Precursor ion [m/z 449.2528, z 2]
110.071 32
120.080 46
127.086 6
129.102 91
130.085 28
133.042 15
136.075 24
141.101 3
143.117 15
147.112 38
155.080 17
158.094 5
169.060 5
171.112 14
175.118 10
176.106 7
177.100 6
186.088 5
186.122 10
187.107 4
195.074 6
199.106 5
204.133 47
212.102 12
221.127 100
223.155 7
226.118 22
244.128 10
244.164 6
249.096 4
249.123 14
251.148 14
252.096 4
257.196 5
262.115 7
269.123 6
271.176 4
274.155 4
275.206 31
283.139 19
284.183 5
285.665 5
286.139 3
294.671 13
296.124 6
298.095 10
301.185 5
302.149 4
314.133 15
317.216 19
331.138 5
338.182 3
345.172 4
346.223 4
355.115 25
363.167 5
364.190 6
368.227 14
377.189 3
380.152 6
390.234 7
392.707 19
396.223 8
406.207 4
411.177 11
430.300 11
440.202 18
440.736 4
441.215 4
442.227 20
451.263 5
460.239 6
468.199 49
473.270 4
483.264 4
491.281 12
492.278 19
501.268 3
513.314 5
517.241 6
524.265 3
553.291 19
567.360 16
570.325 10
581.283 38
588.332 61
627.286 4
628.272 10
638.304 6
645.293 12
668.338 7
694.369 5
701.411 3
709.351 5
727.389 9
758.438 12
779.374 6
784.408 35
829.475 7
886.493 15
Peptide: LGC[+57.0215]HIIGK
Posterior probability: 90%
Next best: nothing close
Theoretical neutral mass: 896.4902 Da
Intensity explained: 43%
Cleavages seen: 7 of 7
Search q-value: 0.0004
Precursor neutral mass: 896.491 Da
Peptide ends: one end was not made by the enzyme
Residues whose order the peaks leave open: none
Peak identities: 110.071 imm(H), 129.102 y1-H2O, 130.085 y1-NH3, 133.042 imm(C(cam)), 143.117 a2, 147.112 y1, 171.112 b2, 186.122 y2-H2O, 187.107 y2-NH3, 204.133 y2, 284.183 y5++, 317.216 y3, 331.138 b3, 355.115 int. GC[+57.0215]H, 392.707 y7++, 411.177 int. C[+57.0215]HI, 430.300 y4, 440.202 a4, 440.736 prec-NH3++, 468.199 b4, 524.265 int. C[+57.0215]HII, 553.291 a5, 567.360 y5, 581.283 b5, 694.369 b6, 727.389 y6, 784.408 y7

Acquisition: The protease here was trypsin. Which instrument and fragmentation? Orbitrap Exploris 480 and HCD.